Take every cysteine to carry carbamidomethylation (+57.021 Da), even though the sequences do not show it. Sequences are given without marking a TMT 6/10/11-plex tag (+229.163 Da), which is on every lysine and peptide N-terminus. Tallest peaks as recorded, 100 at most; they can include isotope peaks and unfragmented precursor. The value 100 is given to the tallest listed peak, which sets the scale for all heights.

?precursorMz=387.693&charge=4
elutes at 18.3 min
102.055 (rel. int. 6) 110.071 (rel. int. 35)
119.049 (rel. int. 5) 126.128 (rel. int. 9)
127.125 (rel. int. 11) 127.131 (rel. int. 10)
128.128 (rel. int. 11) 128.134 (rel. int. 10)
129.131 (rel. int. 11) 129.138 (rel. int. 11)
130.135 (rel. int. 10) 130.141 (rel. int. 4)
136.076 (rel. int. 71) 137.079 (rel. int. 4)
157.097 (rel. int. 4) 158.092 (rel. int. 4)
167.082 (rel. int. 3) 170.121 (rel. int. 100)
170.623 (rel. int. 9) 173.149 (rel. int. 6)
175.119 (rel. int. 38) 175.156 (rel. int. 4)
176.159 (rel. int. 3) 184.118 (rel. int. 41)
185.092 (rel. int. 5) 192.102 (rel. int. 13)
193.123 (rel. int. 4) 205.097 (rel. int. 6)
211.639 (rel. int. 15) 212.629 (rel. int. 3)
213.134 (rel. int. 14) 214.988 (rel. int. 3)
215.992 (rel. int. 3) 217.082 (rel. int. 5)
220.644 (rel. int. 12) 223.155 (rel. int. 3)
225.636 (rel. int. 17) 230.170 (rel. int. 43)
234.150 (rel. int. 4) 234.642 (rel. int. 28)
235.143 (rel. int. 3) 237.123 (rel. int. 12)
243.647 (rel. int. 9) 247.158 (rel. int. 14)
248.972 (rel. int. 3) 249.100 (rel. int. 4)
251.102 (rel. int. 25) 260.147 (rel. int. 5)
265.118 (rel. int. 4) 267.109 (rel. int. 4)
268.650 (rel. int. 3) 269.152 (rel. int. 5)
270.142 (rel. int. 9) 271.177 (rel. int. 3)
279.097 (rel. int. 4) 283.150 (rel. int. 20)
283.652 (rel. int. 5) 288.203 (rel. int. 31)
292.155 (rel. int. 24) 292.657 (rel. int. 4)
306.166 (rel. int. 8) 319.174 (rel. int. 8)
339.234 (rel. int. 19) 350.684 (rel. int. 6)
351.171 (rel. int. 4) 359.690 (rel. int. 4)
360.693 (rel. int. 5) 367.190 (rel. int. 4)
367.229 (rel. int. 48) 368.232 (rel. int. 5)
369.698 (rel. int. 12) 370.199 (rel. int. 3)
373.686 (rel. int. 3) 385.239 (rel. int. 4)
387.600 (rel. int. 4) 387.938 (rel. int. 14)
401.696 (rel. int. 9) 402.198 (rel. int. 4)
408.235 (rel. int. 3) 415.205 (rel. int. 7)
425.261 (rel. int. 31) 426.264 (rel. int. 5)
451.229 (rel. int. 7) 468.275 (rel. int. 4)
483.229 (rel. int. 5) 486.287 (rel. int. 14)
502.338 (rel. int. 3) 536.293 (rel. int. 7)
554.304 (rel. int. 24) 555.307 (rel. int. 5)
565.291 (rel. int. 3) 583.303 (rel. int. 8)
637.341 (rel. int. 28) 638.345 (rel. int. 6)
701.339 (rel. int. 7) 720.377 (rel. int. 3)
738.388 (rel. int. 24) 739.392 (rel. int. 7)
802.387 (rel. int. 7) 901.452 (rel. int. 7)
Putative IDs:
- HTN(+0.98)YTM(+15.99)EHIR (0.50)
- HTN(+0.98)YTM(+15.99)EHLR (0.50)
The sequence fits with Ile and with Leu.
Measured neutral mass: 1546.743 Da
Labelled peaks for the leading candidate:
m/z 102.055: E immonium
m/z 110.071: H immonium
m/z 126.128: reporter
m/z 127.125: reporter
m/z 127.131: reporter
m/z 128.128: reporter
m/z 128.134: reporter
m/z 129.131: reporter
m/z 129.138: reporter
m/z 130.135: reporter
m/z 130.141: reporter
m/z 136.076: Y immonium
m/z 137.079: Y immonium isotope
m/z 158.092: y1-NH3
m/z 175.119: y1
m/z 184.118: b1++
m/z 213.134: y3++
m/z 217.082: internal TN(+0.98)
m/z 225.636: b2-H2O++
m/z 230.170: cleaved tag
m/z 234.642: b2++
m/z 235.143: b2++ isotope
m/z 237.123: internal YT-CO
m/z 249.100: internal EH-H2O
m/z 251.102: internal N(+0.98)Y-CO
m/z 265.118: internal YT
m/z 267.109: internal EH
m/z 268.650: y4-H2O++
m/z 271.177: y2-NH3
m/z 279.097: internal N(+0.98)Y
m/z 283.150: b3-H2O++
m/z 283.652: b3-H2O++ isotope
m/z 288.203: y2
m/z 292.155: b3++
m/z 292.657: b3++ isotope
m/z 319.174: y5-CH4SO++
m/z 339.234: a1
m/z 351.171: y5++
m/z 367.229: b1
m/z 368.232: b1 isotope
m/z 369.698: y6-CH4SO++
m/z 370.199: y6-CH4SO++ isotope
m/z 373.686: b4++
m/z 401.696: y6++
m/z 402.198: y6++ isotope
m/z 408.235: y3-NH3
m/z 415.205: b5-H2O++
m/z 425.261: y3
m/z 426.264: y3 isotope
m/z 451.229: y7-CH4SO++
m/z 468.275: b2
m/z 483.229: y7++
m/z 536.293: y4-H2O
m/z 554.304: y4
m/z 555.307: y4 isotope
m/z 565.291: b3-H2O
m/z 583.303: b3
m/z 637.341: y5-CH4SO
m/z 638.345: y5-CH4SO isotope
m/z 701.339: y5
m/z 738.388: y6-CH4SO
m/z 739.392: y6-CH4SO isotope
m/z 802.387: y6
m/z 901.452: y7-CH4SO

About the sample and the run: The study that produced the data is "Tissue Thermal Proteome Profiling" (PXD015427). Taxon: Rattus norvegicus. Heated tissue or blood lysates processed with modified SP3, trypsin digestion, TMT10 labelling; shotgun LC-MS/MS on Q Exactive and Orbitrap Fusion Lumos. Proteolysis: trypsin. MS/MS fragmentation: HCD.